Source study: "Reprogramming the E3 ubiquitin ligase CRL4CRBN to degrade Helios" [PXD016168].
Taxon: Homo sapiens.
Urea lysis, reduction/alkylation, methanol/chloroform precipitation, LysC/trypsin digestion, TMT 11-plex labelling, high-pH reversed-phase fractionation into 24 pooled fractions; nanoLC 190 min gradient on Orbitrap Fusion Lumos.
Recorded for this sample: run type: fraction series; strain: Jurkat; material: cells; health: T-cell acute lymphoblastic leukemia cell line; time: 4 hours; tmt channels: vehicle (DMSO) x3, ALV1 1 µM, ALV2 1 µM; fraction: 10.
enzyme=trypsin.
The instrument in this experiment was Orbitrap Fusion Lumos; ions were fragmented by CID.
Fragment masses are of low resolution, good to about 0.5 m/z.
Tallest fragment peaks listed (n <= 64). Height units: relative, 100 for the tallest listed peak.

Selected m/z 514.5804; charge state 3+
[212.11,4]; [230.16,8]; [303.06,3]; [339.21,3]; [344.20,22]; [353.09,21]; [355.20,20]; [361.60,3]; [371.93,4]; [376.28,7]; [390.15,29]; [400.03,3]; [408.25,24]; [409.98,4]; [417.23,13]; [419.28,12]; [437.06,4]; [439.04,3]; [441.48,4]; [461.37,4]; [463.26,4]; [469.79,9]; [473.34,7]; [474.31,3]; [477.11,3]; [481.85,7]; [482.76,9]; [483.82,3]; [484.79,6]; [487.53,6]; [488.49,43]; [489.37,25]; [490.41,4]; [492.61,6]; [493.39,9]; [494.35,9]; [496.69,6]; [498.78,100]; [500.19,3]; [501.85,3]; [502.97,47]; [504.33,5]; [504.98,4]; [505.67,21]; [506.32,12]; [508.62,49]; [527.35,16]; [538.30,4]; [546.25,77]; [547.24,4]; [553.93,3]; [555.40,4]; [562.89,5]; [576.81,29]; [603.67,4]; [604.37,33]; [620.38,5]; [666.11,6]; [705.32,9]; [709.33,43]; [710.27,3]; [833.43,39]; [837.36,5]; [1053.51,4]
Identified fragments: 303.06: y_2 | 390.15: y_3 | 546.25: y_5 | 709.33: y_6 | 355.20: y_6^2+ | 837.36: y_7 | 419.28: y_7^2+ | 469.79: y_8^2+ | 604.37: b_4 | 705.32: b_5 | 833.43: b_6 | 417.23: b_6^2+ | 498.78: b_7^2+ | 1053.51: b_8 | 527.35: b_8^2+ | 576.81: b_9^2+ | 408.25: b_6-H2O^2+ | 508.62: prec-H2O^3+ | 547.24: y_5 isotope | 710.27: y_6 isotope
ID: [TMT6plex]-GPGYTQYGVSM[Oxidation]H
Assignment confidence: very strong
Mods: a TMT 6/10/11-plex tag on the N-terminus and oxidation on M11
Molecular formula: C65[13C]4H101N16[15N]O21S
Monoisotopic mass: 1540.7183 Da
Precursor mass error: +0.7 ppm
Matched intensity: 58%
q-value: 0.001
From protein: DNA-directed RNA polymerase I subunit RPA2 (POLR1B, Q9H9Y6)
Protein's organism: Homo sapiens
Observed mass: 1540.719 Da
Order not fixed by the main ion series: G1-Y4, M11-H12